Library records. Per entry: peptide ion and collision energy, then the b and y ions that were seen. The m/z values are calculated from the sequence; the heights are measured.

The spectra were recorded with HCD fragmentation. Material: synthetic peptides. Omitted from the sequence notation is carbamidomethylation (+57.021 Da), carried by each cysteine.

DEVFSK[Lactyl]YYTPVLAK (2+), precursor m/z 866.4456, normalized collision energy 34
1388.746 = 14 y11
1241.678 = 25 y10
1154.646 = 16 y9
954.529 = 39 y8
791.466 = 27 y7
778.362 = 2 b6
628.403 = 24 y6
578.246 = 2 b5
577.826 = 3 y9++
527.355 = 61 y5
491.214 = 5 b4
430.302 = 1 y4
344.145 = 35 b3
331.234 = 18 y3
245.077 = 100 b2
218.150 = 12 y2
147.113 = 11 y1

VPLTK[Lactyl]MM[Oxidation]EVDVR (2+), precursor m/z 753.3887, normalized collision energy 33
1309.649 = 23 y10
1232.590 = 4 b10
1196.565 = 40 y9
1095.517 = 19 y8
895.401 = 28 y7
764.361 = 19 y6
742.417 = 6 b6
703.855 = 33 y11++
617.325 = 11 y5
611.376 = 6 b5
598.786 = 6 y9++
488.283 = 8 y4
411.260 = 9 b4
389.214 = 8 y3
310.213 = 8 b3
274.187 = 100 y2
197.128 = 44 b2
175.119 = 27 y1

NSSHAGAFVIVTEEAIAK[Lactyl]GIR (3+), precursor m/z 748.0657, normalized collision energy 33
1697.849 = 1 b17
1626.812 = 1 b16
1513.728 = 4 b15
1442.691 = 2 b14
1371.784 = 2 y12
1313.648 = 2 b13
1258.700 = 17 y11
1184.606 = 3 b12
1159.632 = 47 y10
1083.558 = 20 b11
1058.584 = 30 y9
984.490 = 59 b10
929.541 = 48 y8
871.406 = 100 b9
800.499 = 49 y7
772.337 = 44 b8
757.368 = 3 b15++
729.462 = 50 y6
721.849 = 2 b14++
657.328 = 1 b13++
625.269 = 18 b7
616.378 = 60 y5
592.807 = 6 b12++
554.232 = 5 b6
545.341 = 38 y4
542.283 = 8 b11++
497.210 = 9 b5
492.749 = 13 b10++
436.206 = 13 b9++
426.173 = 5 b4
386.672 = 4 b8++
365.235 = 1 y6++
345.224 = 51 y3
308.692 = 1 y5++
288.203 = 11 y2
273.174 = 1 y4++
202.082 = 1 b2
175.119 = 34 y1

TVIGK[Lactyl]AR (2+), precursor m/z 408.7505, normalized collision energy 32
715.446 = 1 y6
642.382 = 1 b6
616.378 = 100 y5
571.345 = 1 b5
503.294 = 31 y4
446.272 = 2 y3
358.227 = 1 y6++
314.207 = 1 b3
308.692 = 3 y5++
286.176 = 1 b5++
246.156 = 2 y2
201.123 = 32 b2
175.119 = 14 y1

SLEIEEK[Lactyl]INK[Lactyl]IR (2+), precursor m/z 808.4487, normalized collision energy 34
1415.774 = 19 y10
1286.731 = 42 y9
1173.647 = 100 y8
1044.605 = 67 y7
1014.535 = 2 b8
915.562 = 40 y6
901.451 = 3 b7
715.446 = 49 y5
701.335 = 3 b6
602.362 = 55 y4
572.293 = 7 b5
488.319 = 16 y3
443.250 = 8 b4
330.166 = 58 b3
288.203 = 17 y2
201.123 = 66 b2
175.119 = 44 y1

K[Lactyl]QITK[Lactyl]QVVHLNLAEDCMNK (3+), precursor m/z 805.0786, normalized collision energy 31
1746.975 = 3 b14
1670.799 = 1 y14
1617.932 = 1 b13
1206.684 = 1 b9
1077.040 = 3 b17++
773.951 = 8 b12++
743.430 = 3 b5
717.409 = 10 b11++
603.846 = 8 b9++
543.314 = 11 b4
442.266 = 17 b3
436.248 = 6 b6++
392.196 = 12 y3
372.219 = 15 b5++
329.182 = 100 b2
276.617 = 1 y4++
261.156 = 22 y2
147.113 = 29 y1

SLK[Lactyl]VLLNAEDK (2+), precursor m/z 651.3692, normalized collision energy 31
1214.699 = 1 y10
1101.615 = 33 y9
1040.599 = 1 b9
911.556 = 1 b8
901.499 = 80 y8
802.430 = 100 y7
689.346 = 39 y6
613.392 = 5 b5
607.853 = 1 y10++
576.262 = 45 y5
551.311 = 20 y9++
500.308 = 21 b4
462.219 = 10 y4
456.282 = 8 b8++
451.253 = 1 y8++
401.239 = 87 b3
391.182 = 22 y3
262.140 = 23 y2
201.123 = 25 b2
147.113 = 24 y1

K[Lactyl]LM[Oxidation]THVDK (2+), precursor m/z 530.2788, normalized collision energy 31
913.445 = 25 b7
859.434 = 36 y7
798.418 = 7 b6
746.350 = 100 y6
699.349 = 28 b5
599.315 = 53 y5
562.291 = 2 b4
461.243 = 29 b3
457.226 = 47 b7++
430.221 = 16 y7++
399.713 = 5 b6++
361.208 = 39 y3
350.178 = 18 b5++
314.207 = 37 b2
262.140 = 71 y2
147.113 = 85 y1

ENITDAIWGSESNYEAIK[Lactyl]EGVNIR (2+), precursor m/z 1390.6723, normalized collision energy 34
1837.893 = 51 y16
1780.871 = 22 y15
1564.797 = 29 y13
1363.722 = 17 y11
1200.658 = 36 y10
1071.616 = 28 y9
1000.579 = 29 y8
887.495 = 100 y7
757.373 = 14 b7
687.378 = 33 y6
644.289 = 47 b6
558.336 = 49 y5
402.246 = 34 y3
357.177 = 25 b3
288.203 = 20 y2
244.093 = 32 b2
175.119 = 59 y1

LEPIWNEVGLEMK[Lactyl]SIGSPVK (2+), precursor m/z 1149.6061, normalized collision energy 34
1845.942 = 19 y16
1659.862 = 23 y15
1545.819 = 16 y14
1416.777 = 51 y13
1317.708 = 100 y12
1260.687 = 14 y11
1147.603 = 33 y10
1038.526 = 6 b9
1018.560 = 23 y9
887.520 = 24 y8
882.436 = 6 b7
753.393 = 7 b6
687.404 = 49 y7
639.350 = 7 b5
600.372 = 21 y6
487.287 = 40 y5
453.271 = 7 b4
430.266 = 25 y4
343.234 = 45 y3
340.187 = 29 b3
246.181 = 8 y2
243.134 = 48 b2
147.113 = 14 y1

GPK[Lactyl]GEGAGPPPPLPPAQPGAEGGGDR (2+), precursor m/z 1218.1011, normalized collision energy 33
1612.808 = 18 y17
1515.755 = 22 y16
1418.702 = 33 y15
1227.637 = 20 b13
1208.565 = 100 y13
1111.513 = 15 y12
943.423 = 7 y10
920.447 = 9 b10
855.434 = 14 y18++
823.394 = 7 b9
815.364 = 54 y9
806.908 = 9 y17++
758.381 = 14 y16++
726.342 = 9 b8
669.320 = 9 b7
541.262 = 6 b5
461.210 = 14 y5
355.198 = 16 b3
175.119 = 15 y1
155.081 = 6 b2

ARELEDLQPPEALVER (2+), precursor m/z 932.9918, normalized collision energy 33
1690.865 = 20 b15
1349.670 = 9 b12
1278.632 = 13 b11
1266.669 = 13 y11
1151.642 = 73 y10
1038.558 = 17 y9
955.484 = 49 b8
910.499 = 56 y8
813.446 = 10 y7
714.342 = 100 b6
599.315 = 10 b5
587.351 = 25 y5
228.146 = 7 b2
175.119 = 47 y1

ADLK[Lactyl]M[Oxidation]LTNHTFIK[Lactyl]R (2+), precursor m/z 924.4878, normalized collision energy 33
1348.704 = 27 y10
1201.669 = 68 y9
1112.541 = 5 b9
1088.585 = 100 y8
987.537 = 71 y7
873.494 = 56 y6
831.456 = 12 y12++
774.914 = 21 y11++
736.435 = 47 y5
674.856 = 14 y10++
647.307 = 13 b5
635.388 = 45 y4
601.338 = 8 y9++
500.271 = 24 b4
494.272 = 11 y7++
488.319 = 22 y3
375.235 = 37 y2
300.155 = 13 b3
187.071 = 11 b2
175.119 = 43 y1

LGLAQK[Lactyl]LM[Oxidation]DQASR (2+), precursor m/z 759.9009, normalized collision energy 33
1405.710 = 3 y12
1348.689 = 2 y11
1235.605 = 37 y10
1164.568 = 50 y9
1036.509 = 88 y8
836.393 = 100 y7
796.493 = 3 b7
723.309 = 66 y6
703.359 = 2 y12++
683.409 = 11 b6
674.848 = 2 y11++
618.306 = 7 y10++
582.788 = 9 y9++
576.274 = 42 y5
518.758 = 9 y8++
483.293 = 8 b5
461.247 = 50 y4
355.234 = 20 b4
333.188 = 25 y3
284.197 = 53 b3
262.151 = 23 y2
175.119 = 19 y1
171.113 = 28 b2